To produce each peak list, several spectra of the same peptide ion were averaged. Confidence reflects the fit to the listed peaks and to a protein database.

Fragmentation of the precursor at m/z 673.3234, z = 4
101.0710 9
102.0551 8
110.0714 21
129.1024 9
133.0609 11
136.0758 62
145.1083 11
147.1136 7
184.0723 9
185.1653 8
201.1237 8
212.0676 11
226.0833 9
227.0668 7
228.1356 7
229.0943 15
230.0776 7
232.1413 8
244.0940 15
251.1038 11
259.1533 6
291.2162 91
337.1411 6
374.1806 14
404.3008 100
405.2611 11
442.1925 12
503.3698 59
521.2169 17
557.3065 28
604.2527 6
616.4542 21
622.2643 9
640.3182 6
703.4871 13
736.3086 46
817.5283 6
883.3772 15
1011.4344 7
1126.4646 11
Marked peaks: 291.2162 -> y1 +K(itraq4); 404.3008 -> y2 +L; 503.3698 -> y3 +V; 616.4542 -> y4 +L; 703.4871 -> y5 +S; 817.5283 -> y6 +N; 259.1533 -> b1 +(itraq4)-N; 374.1806 -> b2 +D; 521.2169 -> b3 +M(ox); 622.2643 -> b4 +T; 736.3086 -> b5 +N; 883.3772 -> b6 +F; 1011.4344 -> b7 +Q; 1126.4646 -> b8 +D; 604.2527 -> b4-18; 201.1237 -> internal-SL; 229.0943 -> internal-NN; 244.0940 -> internal-QD; 101.0710 -> imm. Q; 136.0758 -> imm. Y; 145.1083 -> whole tag
First choice: (itraq4)-NDM(ox)TNFQDYQNNNNNSLVLK(itraq4)
Confidence: 0.99
Formula: C107[13C]6H176N32[15N]2O40S
Protein match: Multidrug resistance protein 1 (PF3D7_0523000, Q7K6A5)
Position in protein: 1189-1208
Organism: Plasmodium falciparum
Residues whose order the peaks leave open: Y9-N14

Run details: Sample origin: Plasmodium falciparum. Dissociation method: HCD.